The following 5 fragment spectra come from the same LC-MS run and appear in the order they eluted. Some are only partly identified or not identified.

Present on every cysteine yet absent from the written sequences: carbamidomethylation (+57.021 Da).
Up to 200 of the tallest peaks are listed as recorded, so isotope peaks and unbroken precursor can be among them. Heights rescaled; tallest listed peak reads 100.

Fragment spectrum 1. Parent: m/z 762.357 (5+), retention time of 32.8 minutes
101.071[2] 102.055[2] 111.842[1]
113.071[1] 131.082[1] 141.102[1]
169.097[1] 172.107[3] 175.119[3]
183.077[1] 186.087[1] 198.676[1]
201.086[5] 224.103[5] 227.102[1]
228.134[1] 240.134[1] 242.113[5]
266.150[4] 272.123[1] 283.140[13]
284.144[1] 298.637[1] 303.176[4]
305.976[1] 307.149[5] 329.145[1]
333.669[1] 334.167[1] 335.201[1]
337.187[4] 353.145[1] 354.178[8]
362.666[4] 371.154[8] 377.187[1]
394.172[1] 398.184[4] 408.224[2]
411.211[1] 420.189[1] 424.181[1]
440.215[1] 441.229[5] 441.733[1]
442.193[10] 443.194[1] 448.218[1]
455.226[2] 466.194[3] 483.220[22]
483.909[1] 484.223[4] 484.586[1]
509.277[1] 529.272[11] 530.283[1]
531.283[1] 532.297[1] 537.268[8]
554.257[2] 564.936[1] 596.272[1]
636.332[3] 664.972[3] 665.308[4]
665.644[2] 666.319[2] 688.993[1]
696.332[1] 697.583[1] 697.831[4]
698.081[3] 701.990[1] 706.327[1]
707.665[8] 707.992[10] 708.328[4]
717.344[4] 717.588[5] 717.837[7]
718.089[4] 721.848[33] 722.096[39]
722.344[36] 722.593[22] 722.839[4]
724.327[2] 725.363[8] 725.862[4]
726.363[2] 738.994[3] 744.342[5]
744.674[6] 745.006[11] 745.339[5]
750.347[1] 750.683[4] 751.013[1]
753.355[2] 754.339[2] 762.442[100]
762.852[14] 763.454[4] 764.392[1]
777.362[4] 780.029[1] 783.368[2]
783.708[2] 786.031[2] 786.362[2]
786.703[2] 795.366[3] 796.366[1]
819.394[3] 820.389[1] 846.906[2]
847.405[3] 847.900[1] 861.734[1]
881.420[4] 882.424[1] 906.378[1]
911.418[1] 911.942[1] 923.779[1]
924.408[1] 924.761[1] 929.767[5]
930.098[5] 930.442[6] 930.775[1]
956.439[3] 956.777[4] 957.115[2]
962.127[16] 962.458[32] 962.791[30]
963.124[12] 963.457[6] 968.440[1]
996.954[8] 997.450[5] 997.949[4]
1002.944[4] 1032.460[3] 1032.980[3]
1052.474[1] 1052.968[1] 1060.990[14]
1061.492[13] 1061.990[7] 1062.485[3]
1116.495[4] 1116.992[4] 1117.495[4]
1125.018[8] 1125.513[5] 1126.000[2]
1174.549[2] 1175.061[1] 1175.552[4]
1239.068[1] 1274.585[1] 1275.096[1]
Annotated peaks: 175.119 -> y1, 303.176 -> y2, 529.272 -> y4, 666.319 -> y5, 333.669 -> y5 2+, 753.355 -> y6, 377.187 -> y6 2+, 441.229 -> y7 2+, 725.363 -> y12 2+, 483.909 -> y12 3+, 846.906 -> y14 2+, 564.936 -> y14 3+, 911.418 -> y15 2+, 968.440 -> y16 2+, 996.954 -> y17 2+, 664.972 -> y17 3+, 1032.460 -> y18 2+, 1060.990 -> y19 2+, 707.665 -> y19 3+, 1125.018 -> y20 2+, 750.347 -> y20 3+, 1174.549 -> y21 2+, 783.368 -> y21 3+, 1239.068 -> y22 2+, 1274.585 -> y23 2+, 929.767 -> y26 3+, 962.127 -> y27 3+, 242.113 -> b2, 371.154 -> b3, 442.193 -> b4, 596.272 -> b6, 724.327 -> b7, 795.366 -> b8, 924.408 -> b9, 1052.474 -> y19-NH3 2+, 1116.495 -> y20-NH3 2+, 224.103 -> b2-H2O, 353.145 -> b3-H2O, 424.181 -> b4-H2O, 777.362 -> b8-H2O, 906.378 -> b9-H2O, 696.332 -> a7, 186.087 -> internal GAG, 240.134 -> internal PAA, 266.150 -> internal PPA, 272.123 -> internal AAE, 283.140 -> internal PGQ, 329.145 -> internal QEA, 337.187 -> internal PPAA, 354.178 -> internal APGQ, 408.224 -> internal PPAAA, 440.215 -> internal PAAAE, 483.220 -> internal PGQAE, 537.268 -> internal PPAAAE, 101.071 -> imm Q, 102.055 -> imm E, 284.144 -> internal PGQ isotope, 441.733 -> y7 2+ isotope, 443.194 -> b4 isotope, 484.223 -> internal PGQAE isotope, 665.308 -> y17 3+ isotope, 665.644 -> y17 3+ 2nd isotope, 725.862 -> y12 2+ isotope, 726.363 -> y12 2+ 2nd isotope, 750.683 -> y20 3+ isotope, 751.013 -> y20 3+ 2nd isotope, 783.708 -> y21 3+ isotope, 796.366 -> b8 isotope, 930.098 -> y26 3+ isotope, 962.458 -> y27 3+ isotope, 962.791 -> y27 3+ 2nd isotope, 963.124 -> y27 3+ 3rd isotope, 997.450 -> y17 2+ isotope, 997.949 -> y17 2+ 2nd isotope, 1052.968 -> y19-NH3 2+ isotope, 1061.492 -> y19 2+ isotope, 1061.990 -> y19 2+ 2nd isotope, 1062.485 -> y19 2+ 3rd isotope, 1116.992 -> y20-NH3 2+ isotope, 1117.495 -> y20-NH3 2+ 2nd isotope, 1125.513 -> y20 2+ isotope, 1275.096 -> y23 2+ isotope
Assignment: (ac)-AQEAPGQAEPPAAAEVQGAGNENEPREADKSHPEQR
How sure: 80%

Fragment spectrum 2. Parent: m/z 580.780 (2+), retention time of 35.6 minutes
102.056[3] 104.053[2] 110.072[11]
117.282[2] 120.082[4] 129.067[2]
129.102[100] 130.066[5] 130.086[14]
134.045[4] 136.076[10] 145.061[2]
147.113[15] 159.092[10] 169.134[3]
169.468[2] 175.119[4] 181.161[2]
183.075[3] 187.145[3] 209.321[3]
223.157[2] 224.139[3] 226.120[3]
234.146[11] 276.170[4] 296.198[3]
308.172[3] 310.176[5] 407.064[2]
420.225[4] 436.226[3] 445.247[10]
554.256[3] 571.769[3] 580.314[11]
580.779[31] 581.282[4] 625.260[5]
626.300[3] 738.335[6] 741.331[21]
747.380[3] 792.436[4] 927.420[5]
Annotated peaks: 147.113 -> y1, 234.146 -> y2, 420.225 -> y3, 626.300 -> b5, 741.331 -> b6, 927.420 -> b7, 129.102 -> y1-H2O, 130.086 -> y1-NH3, 571.769 -> precursor-H2O 2+, 580.779 -> precursor 2+, 104.053 -> imm M, 159.092 -> imm W, 581.282 -> precursor 2+ isotope
Assignment: (+26)-RAPQM(ox)DWSK
How sure: 80%

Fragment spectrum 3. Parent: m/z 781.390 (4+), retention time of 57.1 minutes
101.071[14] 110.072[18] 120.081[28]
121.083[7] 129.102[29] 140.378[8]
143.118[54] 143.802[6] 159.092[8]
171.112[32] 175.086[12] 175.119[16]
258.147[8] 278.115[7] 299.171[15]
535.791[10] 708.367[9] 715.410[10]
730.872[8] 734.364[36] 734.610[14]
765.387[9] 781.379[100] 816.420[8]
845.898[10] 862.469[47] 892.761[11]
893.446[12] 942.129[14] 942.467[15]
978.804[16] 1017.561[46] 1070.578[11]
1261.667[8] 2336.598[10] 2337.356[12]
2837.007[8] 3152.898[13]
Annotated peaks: 175.119 -> y1, 715.410 -> y6, 862.469 -> y7, 1070.578 -> y9, 535.791 -> y9 2+, 171.112 -> b2, 299.171 -> b3, 143.118 -> a2, 258.147 -> internal EK, 101.071 -> imm Q, 110.072 -> imm H, 120.081 -> imm F, 121.083 -> imm F isotope
Assignment: AVQFTEEKFGQAEKTELDAHFENLLAR as its M+1 isotope
How sure: 65%
Other possibilities: AVQFTEEKFGQ(deam)AEKTELDAHFENLLAR [25%]

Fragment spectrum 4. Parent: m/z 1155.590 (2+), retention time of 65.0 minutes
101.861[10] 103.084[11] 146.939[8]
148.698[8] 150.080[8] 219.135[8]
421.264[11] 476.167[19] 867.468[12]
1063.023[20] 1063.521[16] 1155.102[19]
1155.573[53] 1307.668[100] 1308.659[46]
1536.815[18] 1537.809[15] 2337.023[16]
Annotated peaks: 421.264 -> y3, 867.468 -> y7, 1307.668 -> y11, 1536.815 -> y13, 1063.023 -> y18 2+, 476.167 -> internal PSMC, 1063.521 -> y18 2+ isotope, 1537.809 -> y13 isotope
Assignment: IAPSMCITKPEVDFAVEVFR as its M+1 isotope
How sure: 90%
Molecular formula: C104H165N25O30S2
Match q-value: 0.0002

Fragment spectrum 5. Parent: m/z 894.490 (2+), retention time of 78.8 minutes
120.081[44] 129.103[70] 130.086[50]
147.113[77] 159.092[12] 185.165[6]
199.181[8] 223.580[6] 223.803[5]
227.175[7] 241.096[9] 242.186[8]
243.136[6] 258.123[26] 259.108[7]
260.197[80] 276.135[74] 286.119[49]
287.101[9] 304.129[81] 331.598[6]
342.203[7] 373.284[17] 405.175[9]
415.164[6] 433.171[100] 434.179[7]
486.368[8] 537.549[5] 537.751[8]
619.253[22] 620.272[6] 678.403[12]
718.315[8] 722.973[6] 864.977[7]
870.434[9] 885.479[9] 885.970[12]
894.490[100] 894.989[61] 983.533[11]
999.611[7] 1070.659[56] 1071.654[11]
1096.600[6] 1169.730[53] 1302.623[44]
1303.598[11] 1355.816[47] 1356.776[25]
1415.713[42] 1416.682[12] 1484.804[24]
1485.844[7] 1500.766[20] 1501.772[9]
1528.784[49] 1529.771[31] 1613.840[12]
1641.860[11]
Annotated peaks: 147.113 -> y1, 260.197 -> y2, 373.284 -> y3, 486.368 -> y4, 999.611 -> y8, 1070.659 -> y9, 1169.730 -> y10, 1355.816 -> y11, 678.403 -> y11 2+, 304.129 -> b2, 433.171 -> b3, 619.253 -> b4, 718.315 -> b5, 537.751 -> b8 2+, 1302.623 -> b10, 1415.713 -> b11, 1528.784 -> b12, 1641.860 -> b13, 129.103 -> y1-H2O, 130.086 -> y1-NH3, 242.186 -> y2-H2O, 286.119 -> b2-H2O, 287.101 -> b2-NH3, 415.164 -> b3-H2O, 276.135 -> a2, 405.175 -> a3, 885.479 -> precursor-H2O 2+, 885.970 -> precursor-NH3 2+, 894.490 -> precursor 2+, 199.181 -> internal LL-CO, 227.175 -> internal LL, 243.136 -> internal EL, 342.203 -> internal VEL, 120.081 -> imm F, 159.092 -> imm W, 894.989 -> precursor 2+ isotope, 1071.654 -> y9 isotope
Assignment: (ac)-NFEWVAERVELLLK
How sure: 85%
Molecular formula: C84H130N20O23
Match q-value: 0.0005

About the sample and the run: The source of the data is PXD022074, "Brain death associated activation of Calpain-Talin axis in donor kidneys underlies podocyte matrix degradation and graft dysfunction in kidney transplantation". The material is from Homo sapiens. Sample details: run type: fraction series; material: kidney cortex biopsy, pooled; fraction: gel slice 14. Proteins were subjected to digestion with trypsin. Tandem mass spectra were obtained on Q Exactive HF.